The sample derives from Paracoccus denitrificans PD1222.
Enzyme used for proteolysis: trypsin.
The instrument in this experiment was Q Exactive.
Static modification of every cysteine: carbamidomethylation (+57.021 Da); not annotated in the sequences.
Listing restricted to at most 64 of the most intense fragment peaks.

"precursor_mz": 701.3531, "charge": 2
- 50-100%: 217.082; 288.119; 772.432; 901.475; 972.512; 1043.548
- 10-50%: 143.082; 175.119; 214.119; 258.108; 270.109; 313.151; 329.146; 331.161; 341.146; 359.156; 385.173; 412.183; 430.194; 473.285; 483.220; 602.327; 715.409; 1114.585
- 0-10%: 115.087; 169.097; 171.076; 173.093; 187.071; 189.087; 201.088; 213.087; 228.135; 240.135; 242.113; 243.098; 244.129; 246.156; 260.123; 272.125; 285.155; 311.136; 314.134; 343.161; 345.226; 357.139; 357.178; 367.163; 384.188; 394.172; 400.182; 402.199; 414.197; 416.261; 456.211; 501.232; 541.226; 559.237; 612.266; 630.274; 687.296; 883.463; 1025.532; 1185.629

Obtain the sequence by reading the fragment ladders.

The precursor m/z of 701.3531 at charge 2+ translates to a neutral mass of 1400.692 Da.

y series from the C-terminal end, starting value H2O + H+ (19.018):
y1 175.119: +156.101 = R
y2 246.156: +71.037 = A
y3 345.226: +99.070 = V
y4 416.261: +71.035 = A
y5 473.285: +57.024 = G
y6 602.327: +129.042 = E
y7 715.409: +113.082 = L/I
y8 772.432: +57.023 = G
y9 901.475: +129.043 = E
y10 972.512: +71.037 = A
y11 1043.548: +71.036 = A
y12 1114.585: +71.037 = A
y13 1185.629: +71.044 = A
Final y -> MH+: 216.07 = a gap that fits D + T, or E + S (order open)

We read the b series from the N-terminus, starting from a proton (1.007):
b2 217.082: +216.075 = a gap that fits D + T, or E + S (order open)
b3 288.119: +71.037 = A
b4 359.156: +71.037 = A
b5 430.194: +71.038 = A
b6 501.232: +71.038 = A
b7 630.274: +129.042 = E
b8 687.296: +57.022 = G

Combined: <gap 216.075>AAAAEGLEGAVAR. These steps give only the mass of each gap. L = Leu or Ile.

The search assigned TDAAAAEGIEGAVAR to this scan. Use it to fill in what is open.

TD accounts for the 216.075 gap (calc. 216.075).
Calculated mass 1400.690 Da; observed 1400.692 Da.

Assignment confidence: 99%
Fragment matches:
internal-AA-28	115.09
internal-AA	143.08
internal-AE-28	173.09
y_1	175.12
internal-DA	187.07
a_2	189.09
internal-AE	201.09
internal-AAA	214.12
b_2	217.08
internal-GAV	228.14
y_2	246.16
internal-DAA	258.11
a_3	260.12
b_3-18	270.11
internal-AAE	272.13
internal-AAAA	285.16
b_3	288.12
internal-DAAA	329.15
a_4	331.16
b_4-18	341.15
internal-AAAE	343.16
y_3	345.23
internal-GIEG	357.18
b_4	359.16
a_5	402.20
b_5-18	412.18
y_4	416.26
b_5	430.19
y_5	473.29
b_6-18	483.22
b_6	501.23
y_6	602.33
b_7-18	612.27
b_7	630.27
b_8	687.30
y_7	715.41
y_8	772.43
y_9-18	883.46
y_9	901.48
y_10	972.51
y_11-18	1025.53
y_11	1043.55
y_12	1114.59
y_13	1185.63